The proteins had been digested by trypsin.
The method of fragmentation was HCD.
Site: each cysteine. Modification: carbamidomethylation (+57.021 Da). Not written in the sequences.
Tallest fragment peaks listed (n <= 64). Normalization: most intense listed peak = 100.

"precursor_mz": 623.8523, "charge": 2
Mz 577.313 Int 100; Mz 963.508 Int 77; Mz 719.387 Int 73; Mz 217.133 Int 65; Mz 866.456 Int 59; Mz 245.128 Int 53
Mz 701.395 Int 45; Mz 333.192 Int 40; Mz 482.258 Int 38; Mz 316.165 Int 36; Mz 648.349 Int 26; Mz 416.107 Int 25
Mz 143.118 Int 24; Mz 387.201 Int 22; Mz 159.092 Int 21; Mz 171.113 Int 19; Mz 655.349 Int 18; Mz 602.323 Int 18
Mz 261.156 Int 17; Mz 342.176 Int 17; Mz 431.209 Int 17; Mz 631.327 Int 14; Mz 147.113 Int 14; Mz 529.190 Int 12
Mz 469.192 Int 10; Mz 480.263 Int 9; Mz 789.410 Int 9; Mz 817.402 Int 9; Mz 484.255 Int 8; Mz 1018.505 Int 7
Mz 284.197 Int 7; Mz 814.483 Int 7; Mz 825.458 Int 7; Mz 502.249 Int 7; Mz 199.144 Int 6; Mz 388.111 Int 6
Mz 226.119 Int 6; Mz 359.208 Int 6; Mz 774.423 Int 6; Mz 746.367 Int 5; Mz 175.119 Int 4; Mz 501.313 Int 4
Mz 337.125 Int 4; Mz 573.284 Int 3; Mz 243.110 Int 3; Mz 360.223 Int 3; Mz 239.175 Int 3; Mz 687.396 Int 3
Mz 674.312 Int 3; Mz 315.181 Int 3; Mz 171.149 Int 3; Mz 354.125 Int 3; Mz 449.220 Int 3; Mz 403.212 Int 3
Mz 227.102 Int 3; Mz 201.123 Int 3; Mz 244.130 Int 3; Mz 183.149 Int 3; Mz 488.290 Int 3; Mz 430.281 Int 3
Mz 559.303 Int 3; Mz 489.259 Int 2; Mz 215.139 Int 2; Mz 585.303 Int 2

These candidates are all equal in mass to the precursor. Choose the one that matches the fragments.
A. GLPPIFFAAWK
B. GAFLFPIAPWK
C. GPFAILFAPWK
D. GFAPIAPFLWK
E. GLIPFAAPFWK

Answer: E
The b and y ions that match come to 3 for A, 2 for B, 3 for C, 2 for D and 11 for E.

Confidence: confident
Peak annotations: 577.31 y4; 963.51 y8; 719.39 y6; 217.13 int. PF-28; 866.46 y7; 245.13 int. PF; 333.19 y2; 482.26 y8^2; 316.17 y2-17; 648.35 y5; 143.12 a2; 387.20 int. PFAA; 159.09 immonium W; 171.11 b2; 431.21 int. PFW; 631.33 y5-17; 147.11 y1; 480.26 y3; 484.26 int. PFAAP; 284.20 b3; 502.25 int. APFW; 315.18 y2-18; 559.30 y4-18